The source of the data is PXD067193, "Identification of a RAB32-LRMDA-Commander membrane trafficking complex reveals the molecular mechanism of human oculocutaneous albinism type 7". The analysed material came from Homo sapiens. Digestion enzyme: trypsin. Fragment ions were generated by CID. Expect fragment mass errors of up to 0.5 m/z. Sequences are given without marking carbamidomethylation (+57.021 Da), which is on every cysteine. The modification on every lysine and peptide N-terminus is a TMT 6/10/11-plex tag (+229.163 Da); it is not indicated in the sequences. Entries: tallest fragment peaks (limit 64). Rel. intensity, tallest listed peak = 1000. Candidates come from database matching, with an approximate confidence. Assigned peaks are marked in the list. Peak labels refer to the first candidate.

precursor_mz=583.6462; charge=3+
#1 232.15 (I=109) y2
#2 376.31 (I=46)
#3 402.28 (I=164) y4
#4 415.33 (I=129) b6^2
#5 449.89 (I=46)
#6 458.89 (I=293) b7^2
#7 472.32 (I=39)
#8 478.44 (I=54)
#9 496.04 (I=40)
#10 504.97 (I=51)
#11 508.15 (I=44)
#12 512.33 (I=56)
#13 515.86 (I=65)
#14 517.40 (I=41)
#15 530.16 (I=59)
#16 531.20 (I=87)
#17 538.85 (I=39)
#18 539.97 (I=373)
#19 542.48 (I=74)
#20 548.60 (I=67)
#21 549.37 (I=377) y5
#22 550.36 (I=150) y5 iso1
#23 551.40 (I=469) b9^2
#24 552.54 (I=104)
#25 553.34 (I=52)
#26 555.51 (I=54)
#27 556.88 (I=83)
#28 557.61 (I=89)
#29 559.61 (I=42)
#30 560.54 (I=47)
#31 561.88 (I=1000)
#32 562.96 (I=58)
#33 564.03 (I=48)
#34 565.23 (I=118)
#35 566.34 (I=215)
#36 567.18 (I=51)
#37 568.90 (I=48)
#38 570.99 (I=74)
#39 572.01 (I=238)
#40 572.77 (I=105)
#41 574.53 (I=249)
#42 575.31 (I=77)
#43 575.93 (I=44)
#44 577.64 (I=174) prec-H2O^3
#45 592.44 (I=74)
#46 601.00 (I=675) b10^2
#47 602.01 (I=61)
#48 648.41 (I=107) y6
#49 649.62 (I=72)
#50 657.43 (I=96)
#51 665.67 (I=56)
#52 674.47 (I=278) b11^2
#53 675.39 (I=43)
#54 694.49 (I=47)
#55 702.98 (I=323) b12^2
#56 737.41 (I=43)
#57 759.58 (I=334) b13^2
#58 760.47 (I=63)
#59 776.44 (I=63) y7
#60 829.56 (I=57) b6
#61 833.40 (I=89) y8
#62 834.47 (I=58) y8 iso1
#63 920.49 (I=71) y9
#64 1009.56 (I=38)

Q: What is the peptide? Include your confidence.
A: TQGANQSGQVFGLGR
Chance of being right: 0.99

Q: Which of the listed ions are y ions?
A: y2, y4, y5, y6, y7, y8 and y9.

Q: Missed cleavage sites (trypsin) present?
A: Zero.

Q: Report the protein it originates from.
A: Calponin-2 (CNN2, Q99439), residues 252 to 266.

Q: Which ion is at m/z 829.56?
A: m/z 829.56 is identified as b6, representing the first 6 residues (TQGANQ), charge 1+.